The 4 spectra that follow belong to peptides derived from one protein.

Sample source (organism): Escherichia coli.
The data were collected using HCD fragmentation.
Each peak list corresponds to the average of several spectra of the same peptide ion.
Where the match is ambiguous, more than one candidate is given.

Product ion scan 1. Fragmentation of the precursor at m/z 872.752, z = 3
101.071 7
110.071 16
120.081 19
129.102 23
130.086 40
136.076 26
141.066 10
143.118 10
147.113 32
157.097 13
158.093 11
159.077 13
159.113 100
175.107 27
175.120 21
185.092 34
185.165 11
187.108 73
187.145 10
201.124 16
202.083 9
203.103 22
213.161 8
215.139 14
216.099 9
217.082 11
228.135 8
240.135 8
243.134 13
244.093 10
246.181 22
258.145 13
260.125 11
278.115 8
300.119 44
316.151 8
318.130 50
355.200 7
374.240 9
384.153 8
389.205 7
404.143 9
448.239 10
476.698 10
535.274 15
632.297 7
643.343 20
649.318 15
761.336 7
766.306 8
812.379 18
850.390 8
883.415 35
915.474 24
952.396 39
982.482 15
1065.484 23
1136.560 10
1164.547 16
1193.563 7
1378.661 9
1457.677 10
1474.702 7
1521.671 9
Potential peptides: {"SVANSQDIDLVVDANAVAYNSSDVK with a sodium ion in place of a proton (+21.982 Da) (unlocalised)": "99%"}
Assigned peaks: imm Q 101.071 | y1-H2O 129.102 | y1-NH3 130.086 | imm Y 136.076 | y1 147.113 | a2 159.113 | internal LV-CO 185.165 | b2 187.108 | internal NS 202.083 | internal LV 213.161 | internal SQ 216.099 | b3-H2O 240.135 | y2 246.181 | b3 258.145 | internal YN 278.115 | y6-H2O^2+ 316.151 | internal NSSD 404.143 | y4 448.239 | y5 535.274 | y6-NH3 632.297 | y6 649.318 | y7 812.379 | y8 883.415 | b9 952.396 | y9 982.482 | b10 1065.484 | a11 1136.560 | b11 1164.547 | b13 1378.661

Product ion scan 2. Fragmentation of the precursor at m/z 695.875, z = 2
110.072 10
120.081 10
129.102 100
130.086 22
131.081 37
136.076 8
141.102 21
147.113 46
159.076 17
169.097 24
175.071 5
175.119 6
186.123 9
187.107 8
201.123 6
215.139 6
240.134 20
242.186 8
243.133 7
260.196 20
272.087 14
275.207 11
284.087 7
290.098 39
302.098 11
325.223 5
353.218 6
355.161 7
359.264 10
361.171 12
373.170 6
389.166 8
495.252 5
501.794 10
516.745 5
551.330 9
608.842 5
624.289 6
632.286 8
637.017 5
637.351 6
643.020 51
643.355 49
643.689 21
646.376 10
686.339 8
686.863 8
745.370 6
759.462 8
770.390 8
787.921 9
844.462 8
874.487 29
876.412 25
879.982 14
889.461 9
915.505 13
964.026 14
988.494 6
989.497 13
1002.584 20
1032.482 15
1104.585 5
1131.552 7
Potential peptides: {"SSDVKDITADVLK": "99%"}
Assigned peaks: y1-H2O 129.102 | y1-NH3 130.086 | y1 147.113 | b2 175.071 | y2-H2O 242.186 | y2 260.196 | b3-H2O 272.087 | b3 290.098 | y3 359.264 | a4 361.171 | b4 389.166 | y9^2+ 501.794 | b10^2+ 516.745 | y10^2+ 551.330 | y11^2+ 608.842 | b6 632.286 | y12-H2O^2+ 643.355 | y6 646.376 | parent-H2O^2+ 686.863 | b7 745.370 | y7 759.462 | y8 874.487 | y9 1002.584 | b10 1032.482 | b11 1131.552

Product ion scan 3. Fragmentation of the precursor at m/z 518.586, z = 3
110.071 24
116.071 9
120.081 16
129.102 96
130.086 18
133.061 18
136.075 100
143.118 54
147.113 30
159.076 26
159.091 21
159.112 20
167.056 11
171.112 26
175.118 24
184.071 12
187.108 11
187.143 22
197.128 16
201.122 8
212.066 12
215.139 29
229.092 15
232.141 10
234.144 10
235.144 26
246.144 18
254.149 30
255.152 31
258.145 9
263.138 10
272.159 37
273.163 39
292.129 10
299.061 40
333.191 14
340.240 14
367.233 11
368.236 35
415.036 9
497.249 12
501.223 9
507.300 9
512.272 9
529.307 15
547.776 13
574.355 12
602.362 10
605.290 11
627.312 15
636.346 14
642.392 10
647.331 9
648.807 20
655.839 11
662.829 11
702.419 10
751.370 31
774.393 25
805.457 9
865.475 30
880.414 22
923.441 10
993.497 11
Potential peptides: {"TGVSN(deam)TLEN(deam)EFKGR": "99%"}
Assigned peaks: imm F 120.081 | b2 159.076 | y1 175.118 | y2 232.141 | b3 258.145 | y8^2+ 497.249 | y4 507.300 | y9^2+ 547.776 | y10^2+ 605.290 | y5 636.346 | y11^2+ 648.807 | y6 751.370 | y7 880.414 | y8 993.497

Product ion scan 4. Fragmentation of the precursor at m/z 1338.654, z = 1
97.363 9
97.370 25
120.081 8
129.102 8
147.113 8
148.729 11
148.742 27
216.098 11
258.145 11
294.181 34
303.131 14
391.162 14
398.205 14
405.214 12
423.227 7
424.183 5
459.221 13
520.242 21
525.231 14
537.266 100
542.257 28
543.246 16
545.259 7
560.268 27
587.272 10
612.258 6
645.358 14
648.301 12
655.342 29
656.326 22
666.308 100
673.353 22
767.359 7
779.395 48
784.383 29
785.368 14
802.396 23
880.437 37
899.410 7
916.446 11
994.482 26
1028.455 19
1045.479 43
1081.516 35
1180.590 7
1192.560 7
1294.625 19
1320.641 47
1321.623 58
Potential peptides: {"TGVSNTLENEFK": "99%"}
Assigned peaks: imm F 120.081 | y1-H2O 129.102 | y1 147.113 | internal NT 216.098 | b3 258.145 | y2 294.181 | internal SNT 303.131 | internal NEF 391.162 | y3-H2O 405.214 | y3 423.227 | b5 459.221 | y4 537.266 | b6-H2O 542.257 | b6-NH3 543.246 | b6 560.268 | a7 645.358 | b7-H2O 655.342 | b7-NH3 656.326 | y5 666.308 | b7 673.353 | y6 779.395 | b8-H2O 784.383 | b8-NH3 785.368 | b8 802.396 | y7 880.437 | b9-NH3 899.410 | b9 916.446 | y8 994.482 | b10-NH3 1028.455 | b10 1045.479 | y9 1081.516 | y10 1180.590 | b11 1192.560 | parent-H2O 1320.641 | parent-NH3 1321.623

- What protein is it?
  Chaperone protein Skp (skp, P0AEU7).

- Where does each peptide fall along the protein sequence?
  TGVSNTLENEFK (40-51), TGVSNTLENEFKGR (40-53), SVANSQDIDLVVDANAVAYNSSDVK (126-150), SSDVKDITADVLK (146-158).

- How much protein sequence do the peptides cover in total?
  Sequence coverage is 29% (47 of 161 residues).